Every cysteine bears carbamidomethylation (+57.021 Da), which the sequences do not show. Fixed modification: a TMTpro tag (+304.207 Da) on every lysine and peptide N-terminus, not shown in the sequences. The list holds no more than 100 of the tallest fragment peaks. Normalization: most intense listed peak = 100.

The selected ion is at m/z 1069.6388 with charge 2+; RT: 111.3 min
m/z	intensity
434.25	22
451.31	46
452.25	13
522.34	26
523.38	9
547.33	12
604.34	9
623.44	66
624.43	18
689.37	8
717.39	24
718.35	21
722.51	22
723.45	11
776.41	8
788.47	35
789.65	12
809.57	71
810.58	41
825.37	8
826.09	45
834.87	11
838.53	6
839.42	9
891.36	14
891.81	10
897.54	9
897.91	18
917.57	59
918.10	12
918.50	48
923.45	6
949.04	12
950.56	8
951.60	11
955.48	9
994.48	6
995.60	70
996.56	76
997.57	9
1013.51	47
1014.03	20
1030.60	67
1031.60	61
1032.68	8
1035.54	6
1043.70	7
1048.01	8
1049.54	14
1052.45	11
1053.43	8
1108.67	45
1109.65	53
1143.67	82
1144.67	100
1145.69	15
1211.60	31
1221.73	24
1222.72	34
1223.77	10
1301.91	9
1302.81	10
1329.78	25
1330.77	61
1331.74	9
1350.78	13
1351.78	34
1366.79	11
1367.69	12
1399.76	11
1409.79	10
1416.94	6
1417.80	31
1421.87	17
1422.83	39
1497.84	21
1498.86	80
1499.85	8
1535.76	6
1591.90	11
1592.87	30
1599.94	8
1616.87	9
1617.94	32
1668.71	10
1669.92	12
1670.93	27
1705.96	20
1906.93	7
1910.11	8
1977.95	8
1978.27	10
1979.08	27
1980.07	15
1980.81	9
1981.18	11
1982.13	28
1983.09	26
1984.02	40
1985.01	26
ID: ELGLAEILWSVTAK
Estimated probability: 0.99
Monoisotopic mass: 2137.2644 Da | Precursor error: -0.6 ppm | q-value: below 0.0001 | Protein: Deacetylase (Secreted protein) (KY5_6402c, A0A291QHY7) | Species: Streptomyces formicae
Peaks accounted for:
434.25 b1
451.31 y1
452.25 y1+i
522.34 y2
523.38 y2+i
547.33 b2
604.34 b3
623.44 y3
624.43 y3+i
689.37 a4
717.39 b4
722.51 y4
723.45 y4+i
788.47 b5
789.65 b5+i
809.57 y5
810.58 y5+i
917.57 b6
995.60 y6
1030.60 b7
1108.67 y7
1143.67 b8
1221.73 y8
1329.78 b9
1350.78 y9
1416.94 b10
1421.87 y10
1497.84 b11-H2O
1591.90 y12
1599.94 b12-NH3
1616.87 b12
1669.92 b13-H2O

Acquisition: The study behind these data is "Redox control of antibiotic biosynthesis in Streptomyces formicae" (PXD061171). Biological source: Streptomyces formicae. The sample: material: whole-cell biomass; medium: SFM agar; time: 5 days growth. Protein cleavage by trypsin. These are CID spectra acquired on Orbitrap Eclipse. Fragment tolerance: 0.5 m/z.